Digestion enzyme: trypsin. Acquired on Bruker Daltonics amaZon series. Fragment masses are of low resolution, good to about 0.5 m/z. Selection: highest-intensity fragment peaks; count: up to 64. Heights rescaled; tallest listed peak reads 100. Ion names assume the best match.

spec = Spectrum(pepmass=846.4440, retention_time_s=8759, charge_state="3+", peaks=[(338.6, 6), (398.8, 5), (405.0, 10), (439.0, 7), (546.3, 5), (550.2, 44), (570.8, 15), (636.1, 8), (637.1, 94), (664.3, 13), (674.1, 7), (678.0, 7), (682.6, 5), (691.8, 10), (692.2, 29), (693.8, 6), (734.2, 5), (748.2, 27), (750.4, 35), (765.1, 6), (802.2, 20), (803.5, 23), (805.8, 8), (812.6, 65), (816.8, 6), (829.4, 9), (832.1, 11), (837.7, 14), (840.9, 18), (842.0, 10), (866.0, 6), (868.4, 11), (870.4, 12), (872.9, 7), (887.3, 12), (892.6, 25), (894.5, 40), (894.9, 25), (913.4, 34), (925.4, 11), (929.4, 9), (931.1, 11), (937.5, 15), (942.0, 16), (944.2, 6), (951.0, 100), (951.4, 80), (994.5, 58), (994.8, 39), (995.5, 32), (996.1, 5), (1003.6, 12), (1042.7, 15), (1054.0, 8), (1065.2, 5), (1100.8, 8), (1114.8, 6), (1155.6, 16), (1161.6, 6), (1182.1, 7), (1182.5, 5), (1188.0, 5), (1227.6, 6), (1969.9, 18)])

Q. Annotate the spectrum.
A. b(5) at 546.3, y(4) at 550.2, b(10) 2+ at 570.8, y(5) at 637.1, b(6) at 674.1, b(12) 2+ at 692.2, b(13) 2+ at 748.2, y(6) at 750.4, y(19) 3+ at 765.1, b(7) at 802.2, b(14) 2+ at 812.6, y(14) 2+ at 868.4, b(15) 2+ at 894.5, y(7) at 913.4, b(16)-H2O 2+ at 942.0, b(16) 2+ at 951.0, b(17) 2+ at 994.5, y(8) at 1042.7, y(9) at 1155.6, b(20) 2+ at 1182.1

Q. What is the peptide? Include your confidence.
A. MITAEQKPLKEIIEYISPYDR
Estimated probability: 99%
Other possibilities: none

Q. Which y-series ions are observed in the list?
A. y4, y5, y6, y7, y8, y9, y14 and y19.

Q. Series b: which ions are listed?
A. b5, b6, b7, b10, b12, b13, b14, b15, b16, b17 and b20.

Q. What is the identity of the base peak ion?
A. m/z 951.0 corresponds to b(16) 2+, i.e. the first 16 residues (MITAEQKPLKEIIEYI), charge 2+.

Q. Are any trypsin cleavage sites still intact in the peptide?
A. 1 left uncut: after K10.